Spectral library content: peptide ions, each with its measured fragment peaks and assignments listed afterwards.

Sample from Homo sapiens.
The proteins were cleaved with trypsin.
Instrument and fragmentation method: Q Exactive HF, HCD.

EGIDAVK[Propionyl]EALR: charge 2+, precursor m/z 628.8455
```
	101.072[14]
	110.072[16]
	115.743[11]
	120.082[30]
	123.686[14]
	129.103[23]
	130.098[15]
	136.076[15]
	140.107[85]
	143.119[22]
	146.898[11]
	157.134[37]
	175.119[48] = y_1
	187.072[41] = b_2
	200.140[23]
	242.152[15]
	254.149[26]
	282.148[18] = b_3-H2O
	288.203[17] = y_2
	303.247[90]
	397.173[38] = b_4-H2O
	435.867[11]
	468.210[21] = b_5-H2O
	468.973[12]
	488.287[35] = y_4
	672.408[90] = y_5
	771.472[66] = y_6
	772.485[17]
	783.431[16]
	842.512[59] = y_7
	915.529[15]
	957.541[100] = y_8
```
Confidence: probable, 90%

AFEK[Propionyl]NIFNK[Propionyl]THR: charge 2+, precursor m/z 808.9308
```
	120.081[29] = imm F
	120.617[3]
	129.067[3]
	129.102[11]
	136.076[8]
	140.107[100]
	143.119[2]
	147.113[3]
	157.134[8]
	171.113[3]
	175.119[36] = y_1
	185.165[4]
	187.108[4]
	191.118[30] = a_2
	197.130[3]
	202.156[3]
	219.113[20] = b_2
	227.103[4]
	230.114[3]
	233.166[3]
	240.136[3]
	243.134[3]
	254.150[3]
	256.167[3]
	258.147[4]
	268.167[3]
	270.218[10]
	275.172[3]
	282.181[3]
	284.196[3]
	288.205[3]
	296.160[16] = internal-EK[Propionyl]-H2O
	299.172[14] = internal-K[Propionyl]N
	303.234[15]
	312.179[19] = y_2
	314.170[17] = internal-EK[Propionyl]
	348.156[5] = b_3
	353.219[3]
	365.184[7]
	410.205[9] = internal-EK[Propionyl]N-H2O
	411.199[4]
	412.258[6] = internal-K[Propionyl]NI
	413.226[21] = y_3
	428.215[8] = internal-EK[Propionyl]N
	443.232[3] = internal-FEK[Propionyl]-H2O
	461.241[7] = internal-FEK[Propionyl]
	496.280[3]
	524.282[3]
	532.279[10] = b_4
	575.285[3] = internal-FEK[Propionyl]N
	597.345[15] = y_4
	620.843[3]
	626.847[4] = y_9-NH3^2
	629.301[6] = b_5-NH3
	635.360[14] = y_9^2
	646.324[9] = b_5
	668.448[4]
	690.874[6] = y_10-H2O^2
	691.375[9] = y_10-NH3^2
	692.869[7]
	693.369[12]
	694.354[8]
	699.882[8] = y_10^2
	711.390[33] = y_5
	759.413[11] = b_6
	759.933[4]
	771.467[3]
	773.405[5] = y_11^2
	773.914[5]
	775.903[6]
	776.393[9]
	778.899[3]
	791.915[3]
	799.429[4]
	799.929[7] = p-H2O^2
	800.433[11] = p-H2O^2 13C
	800.917[3]
	840.447[4] = y_6-H2O
	841.432[8] = y_6-NH3
	858.459[89] = y_6
	868.453[6]
	869.435[7]
	878.414[3]
	938.500[3]
	954.489[4]
	971.543[36] = y_7
	1013.554[4]
	1046.546[3]
	1062.579[5]
	1063.084[11]
	1067.570[3] = y_8-H2O
	1068.567[10] = y_8-NH3
	1085.588[72] = y_8
	1096.553[7]
	1252.683[3] = y_9-NH3
	1269.714[20] = y_9
	1271.694[5]
	1380.754[4] = y_10-H2O
	1381.734[4] = y_10-NH3
	1398.751[12] = y_10
```
Confidence: probable, 90%

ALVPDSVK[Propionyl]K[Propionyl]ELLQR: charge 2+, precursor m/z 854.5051
```
	129.103[11]
	140.107[49]
	157.134[51] = a_2
	175.120[29] = y_1
	184.063[9]
	185.092[11] = internal-PD-CO
	185.130[69] = b_2
	213.087[21] = internal-PD
	267.598[9]
	300.120[17] = internal-PDS
	303.175[21] = y_2
	303.226[47]
	303.269[25]
	381.718[8]
	399.185[14]
	416.264[21] = y_3
	529.351[20] = y_4
	658.388[33] = y_5
	703.897[13] = y_11-H2O^2
	704.410[16] = y_11-NH3^2
	712.915[42] = y_11^2
	842.515[47] = y_6
	1026.632[51] = y_7
	1125.719[13] = y_8
	1212.738[46] = y_9
	1327.765[21] = y_10
	1424.815[100] = y_11
	1427.814[11]
```
Confidence: probable, 90%